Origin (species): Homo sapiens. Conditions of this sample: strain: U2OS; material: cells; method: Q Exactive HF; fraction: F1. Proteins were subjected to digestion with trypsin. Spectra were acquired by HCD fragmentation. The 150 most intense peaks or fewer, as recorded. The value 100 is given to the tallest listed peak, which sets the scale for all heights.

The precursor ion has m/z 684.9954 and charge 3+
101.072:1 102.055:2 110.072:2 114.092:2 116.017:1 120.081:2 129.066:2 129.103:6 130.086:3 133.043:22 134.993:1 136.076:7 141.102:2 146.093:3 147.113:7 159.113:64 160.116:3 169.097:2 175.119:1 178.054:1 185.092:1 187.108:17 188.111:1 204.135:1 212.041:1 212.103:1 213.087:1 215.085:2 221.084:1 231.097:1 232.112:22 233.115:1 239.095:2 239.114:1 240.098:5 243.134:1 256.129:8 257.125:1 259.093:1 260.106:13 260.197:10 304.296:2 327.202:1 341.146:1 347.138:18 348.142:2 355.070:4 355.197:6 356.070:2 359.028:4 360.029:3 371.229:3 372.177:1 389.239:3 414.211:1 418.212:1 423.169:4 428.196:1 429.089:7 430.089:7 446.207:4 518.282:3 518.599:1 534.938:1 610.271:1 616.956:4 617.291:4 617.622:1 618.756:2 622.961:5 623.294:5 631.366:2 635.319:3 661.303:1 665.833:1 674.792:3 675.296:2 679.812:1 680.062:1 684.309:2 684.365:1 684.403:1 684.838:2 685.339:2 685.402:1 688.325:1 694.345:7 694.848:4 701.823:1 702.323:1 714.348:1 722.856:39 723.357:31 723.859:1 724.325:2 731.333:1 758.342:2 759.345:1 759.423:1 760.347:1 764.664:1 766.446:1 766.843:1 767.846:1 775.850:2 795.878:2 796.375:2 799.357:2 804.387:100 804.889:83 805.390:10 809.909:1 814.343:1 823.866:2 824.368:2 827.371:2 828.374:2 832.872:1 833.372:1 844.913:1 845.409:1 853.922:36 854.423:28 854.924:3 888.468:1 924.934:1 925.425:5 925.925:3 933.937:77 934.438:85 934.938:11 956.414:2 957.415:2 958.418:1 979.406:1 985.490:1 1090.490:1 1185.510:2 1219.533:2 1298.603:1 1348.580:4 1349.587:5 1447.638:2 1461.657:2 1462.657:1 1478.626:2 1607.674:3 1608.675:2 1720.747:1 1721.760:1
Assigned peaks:
804.387 y14^2
934.438 y16^2 isotope
804.889 y14^2 isotope
933.937 y16^2
159.113 a2
722.856 y13^2
853.922 y15^2
723.357 y13^2 isotope
854.423 y15^2 isotope
232.112 internal VC[Carbamidomethyl]-CO
133.043 immonium C(cam)
347.138 b3
187.108 b2
260.106 internal VC[Carbamidomethyl]
934.938 y16^2 2nd isotope
805.390 y14^2 2nd isotope
260.197 y2
136.076 immonium Y
147.113 y1
694.345 y12^2
129.103 y1-H2O
622.961 y16^3
623.294 y16^3 isotope
925.425 y16-NH3^2
694.848 y12^2 isotope
446.207 b4
423.169 internal C[Carbamidomethyl]VY
130.086 y1-NH3
854.924 y15^2 2nd isotope
925.925 y16-NH3^2 isotope
389.239 y3
518.282 y4
160.116 a2 isotope
371.229 y3-H2O
795.878 y14-NH3^2
169.097 b2-H2O
102.055 immonium E
823.866 b15-H2O^2
796.375 y14-NH3^2 isotope
348.142 b3 isotope
631.366 y5
824.368 b15-H2O^2 isotope
723.859 y13^2 2nd isotope
188.111 b2 isotope
259.093 internal EE
418.212 a4
101.072 immonium Q
714.348 y13-NH3^2
888.468 y7
759.423 y6
243.134 internal IE
832.872 b15^2
372.177 internal IEE
428.196 b4-H2O
665.833 y11^2
233.115 internal VC[Carbamidomethyl]-CO isotope
231.097 internal EE-CO
833.372 b15^2 isotope
924.934 y16-H2O^2
845.409 y15-H2O^2 isotope
985.490 y8-H2O
844.913 y15-H2O^2
Proposed sequence: SVC[Carbamidomethyl]VYGGGNRDEQIEELK
Confidence: 99%
PTMs: carbamidomethylation on C3 | Precursor mass error: +3.0 ppm | Share of listed intensity explained: 83% | Bonds covered: 13 of 17 | Precursor neutral mass: 2051.964 Da | Residues whose order the peaks leave open: S1-V2, G8-D11